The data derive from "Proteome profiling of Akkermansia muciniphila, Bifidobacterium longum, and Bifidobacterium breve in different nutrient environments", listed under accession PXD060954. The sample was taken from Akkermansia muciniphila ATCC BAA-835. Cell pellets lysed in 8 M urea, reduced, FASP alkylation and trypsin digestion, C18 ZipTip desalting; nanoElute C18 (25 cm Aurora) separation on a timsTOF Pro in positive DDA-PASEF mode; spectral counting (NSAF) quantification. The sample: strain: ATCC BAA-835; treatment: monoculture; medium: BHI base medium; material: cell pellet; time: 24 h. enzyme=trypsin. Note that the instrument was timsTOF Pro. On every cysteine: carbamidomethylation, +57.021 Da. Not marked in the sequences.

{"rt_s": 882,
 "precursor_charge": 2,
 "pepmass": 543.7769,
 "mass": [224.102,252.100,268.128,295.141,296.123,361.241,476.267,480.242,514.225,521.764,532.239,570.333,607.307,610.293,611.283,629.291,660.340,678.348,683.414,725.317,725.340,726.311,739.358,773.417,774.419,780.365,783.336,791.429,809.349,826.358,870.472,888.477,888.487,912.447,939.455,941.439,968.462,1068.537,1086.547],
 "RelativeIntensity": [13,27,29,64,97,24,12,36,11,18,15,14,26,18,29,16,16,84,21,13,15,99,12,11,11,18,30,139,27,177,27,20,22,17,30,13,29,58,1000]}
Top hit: TN[Ammonia-loss]PIAMDTIK (likely)
Neutral mass: 1085.539 Da
Ion assignments:
- precursor, 1086.55
- y7, 791.43
- b7, 726.31
- b3, 296.12
- y6, 678.35
- b5, 480.24
- b6, 611.28
- a3, 268.13
- y9-17, 968.46
- y8-18, 870.47
- b8-18, 809.35
- y5, 607.31
- y3, 361.24
- y8, 888.49
- int. PIAMDT, 629.29
- y6-18, 660.34
- y4, 476.27
- y7-18 iso1, 774.42
- y7-18, 773.42